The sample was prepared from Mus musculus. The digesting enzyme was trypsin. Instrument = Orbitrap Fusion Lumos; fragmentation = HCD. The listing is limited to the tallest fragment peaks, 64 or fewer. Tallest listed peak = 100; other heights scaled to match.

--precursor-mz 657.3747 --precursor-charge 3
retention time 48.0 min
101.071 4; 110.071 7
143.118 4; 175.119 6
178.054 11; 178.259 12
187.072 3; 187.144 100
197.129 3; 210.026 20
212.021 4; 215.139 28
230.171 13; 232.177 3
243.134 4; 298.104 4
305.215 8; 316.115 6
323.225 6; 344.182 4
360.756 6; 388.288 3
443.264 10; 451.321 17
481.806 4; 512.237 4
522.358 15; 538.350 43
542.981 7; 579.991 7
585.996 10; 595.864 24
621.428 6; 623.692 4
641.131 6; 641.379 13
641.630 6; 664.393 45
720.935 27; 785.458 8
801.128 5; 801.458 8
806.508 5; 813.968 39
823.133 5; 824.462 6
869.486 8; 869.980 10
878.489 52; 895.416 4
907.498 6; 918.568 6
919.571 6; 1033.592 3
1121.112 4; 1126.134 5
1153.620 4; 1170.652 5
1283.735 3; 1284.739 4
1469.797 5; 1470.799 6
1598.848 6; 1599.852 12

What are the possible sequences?
TLEGELHDLRGQVAK(tmtpro), 99%

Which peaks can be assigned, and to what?
101.07 imm. Q | 110.07 imm. H | 187.07 int(EG) | 187.14 a2+ | 197.13 b2-H2O+ | 215.14 b2+ | 243.13 int(LE) | 298.10 int(EGE-H2O) | 305.22 whole tag | 316.12 int(EGE) | 344.18 b3+ | 451.32 y1+ | 481.81 y6++ | 512.24 b5-H2O+ | 522.36 y2+ | 538.35 y7++ | 542.98 y12+++ | 586.00 y13+++ | 595.86 y8++ | 621.43 y3+ | 623.69 y14+++ | 664.39 y9++ | 720.94 y10++ | 785.46 y11++ | 806.51 y5+ | 813.97 y12++ | 869.49 y13-H2O++ | 869.98 y13-NH3++ | 878.49 y13++ | 895.42 b8+